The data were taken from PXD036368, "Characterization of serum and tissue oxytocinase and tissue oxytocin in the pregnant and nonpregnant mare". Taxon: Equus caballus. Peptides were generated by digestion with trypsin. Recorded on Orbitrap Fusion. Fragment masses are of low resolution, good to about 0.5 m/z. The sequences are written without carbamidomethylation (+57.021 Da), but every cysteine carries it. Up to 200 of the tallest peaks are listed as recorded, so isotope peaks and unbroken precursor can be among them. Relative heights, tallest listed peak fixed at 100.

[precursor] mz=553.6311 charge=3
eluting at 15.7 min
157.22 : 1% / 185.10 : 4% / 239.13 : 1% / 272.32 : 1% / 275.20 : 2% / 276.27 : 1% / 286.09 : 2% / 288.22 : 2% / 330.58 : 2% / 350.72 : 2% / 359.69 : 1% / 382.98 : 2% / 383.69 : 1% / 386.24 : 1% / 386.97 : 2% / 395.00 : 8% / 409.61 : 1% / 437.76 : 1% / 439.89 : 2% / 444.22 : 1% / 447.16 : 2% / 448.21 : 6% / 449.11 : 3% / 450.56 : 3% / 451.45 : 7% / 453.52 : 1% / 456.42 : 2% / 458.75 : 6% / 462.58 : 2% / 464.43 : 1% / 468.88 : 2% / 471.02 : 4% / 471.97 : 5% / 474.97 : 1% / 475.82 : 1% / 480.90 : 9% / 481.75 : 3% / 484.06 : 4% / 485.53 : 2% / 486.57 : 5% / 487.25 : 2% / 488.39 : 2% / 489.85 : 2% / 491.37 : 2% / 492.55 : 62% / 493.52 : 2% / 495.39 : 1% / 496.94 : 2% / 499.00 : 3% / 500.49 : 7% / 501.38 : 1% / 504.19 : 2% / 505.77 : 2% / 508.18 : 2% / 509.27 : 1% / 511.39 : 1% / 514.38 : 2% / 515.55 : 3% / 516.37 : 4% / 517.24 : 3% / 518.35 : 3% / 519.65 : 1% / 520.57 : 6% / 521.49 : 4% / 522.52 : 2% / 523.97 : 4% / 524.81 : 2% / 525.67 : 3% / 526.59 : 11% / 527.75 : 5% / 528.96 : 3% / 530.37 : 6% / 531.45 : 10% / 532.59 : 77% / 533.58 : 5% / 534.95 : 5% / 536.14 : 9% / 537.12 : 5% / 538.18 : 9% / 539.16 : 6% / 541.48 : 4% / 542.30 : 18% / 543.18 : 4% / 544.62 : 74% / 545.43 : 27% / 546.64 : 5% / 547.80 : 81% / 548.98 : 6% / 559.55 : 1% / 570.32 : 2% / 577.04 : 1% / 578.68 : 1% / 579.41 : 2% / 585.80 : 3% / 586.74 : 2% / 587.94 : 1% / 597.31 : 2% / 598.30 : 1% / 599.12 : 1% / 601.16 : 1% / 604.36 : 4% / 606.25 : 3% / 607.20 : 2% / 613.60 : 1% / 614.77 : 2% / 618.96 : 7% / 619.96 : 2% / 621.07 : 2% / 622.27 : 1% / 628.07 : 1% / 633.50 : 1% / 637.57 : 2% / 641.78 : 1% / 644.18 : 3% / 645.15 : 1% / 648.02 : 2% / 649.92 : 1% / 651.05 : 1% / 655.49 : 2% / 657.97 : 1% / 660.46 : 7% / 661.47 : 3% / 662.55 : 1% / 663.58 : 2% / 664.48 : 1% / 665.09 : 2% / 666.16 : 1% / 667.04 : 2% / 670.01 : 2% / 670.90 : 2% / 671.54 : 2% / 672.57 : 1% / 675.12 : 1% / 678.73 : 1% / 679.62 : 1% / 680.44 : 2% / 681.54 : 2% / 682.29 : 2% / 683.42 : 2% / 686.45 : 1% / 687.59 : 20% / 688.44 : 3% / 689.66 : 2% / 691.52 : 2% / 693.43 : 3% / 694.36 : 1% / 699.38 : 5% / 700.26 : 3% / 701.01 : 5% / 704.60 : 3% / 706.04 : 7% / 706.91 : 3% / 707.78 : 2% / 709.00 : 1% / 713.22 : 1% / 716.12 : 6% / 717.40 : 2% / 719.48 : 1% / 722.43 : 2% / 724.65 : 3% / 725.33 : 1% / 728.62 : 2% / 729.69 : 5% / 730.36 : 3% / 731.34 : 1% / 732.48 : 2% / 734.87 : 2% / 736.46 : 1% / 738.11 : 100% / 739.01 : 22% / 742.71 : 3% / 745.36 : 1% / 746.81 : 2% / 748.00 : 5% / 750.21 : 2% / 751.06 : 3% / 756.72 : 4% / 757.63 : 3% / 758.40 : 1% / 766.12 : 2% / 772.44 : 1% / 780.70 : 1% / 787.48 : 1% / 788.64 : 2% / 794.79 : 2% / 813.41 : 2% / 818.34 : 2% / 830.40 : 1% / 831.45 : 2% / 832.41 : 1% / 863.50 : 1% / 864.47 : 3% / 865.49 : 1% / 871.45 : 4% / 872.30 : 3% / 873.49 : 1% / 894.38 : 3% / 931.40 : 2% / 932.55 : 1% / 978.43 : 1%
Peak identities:
mz,ion
448.21,y4
660.46,y6 +LV
480.90,y9++ +GDK
687.59,y12++ +HM[Oxidation]E
738.11,y13++ +T
492.55,y13+++
185.10,b2 +AI
699.38,b6
871.45,b8 +GD
542.30,a5
547.80,precursor-H2O+++
449.11,y4 isotope
661.47,y6 isotope
872.30,b8 isotope
Potential peptides: {"AITHM[Oxidation]EGDKLVSTIK": 0.99}
Modifications: oxidation on M5
Calculated mass: 1657.8709 Da
Explained intensity: 33%
Backbone bonds with an ion: 6 of 14
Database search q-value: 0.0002
From protein: Fatty acid-binding protein, liver (FABP1, F6UL59)
Observed mass: 1657.871 Da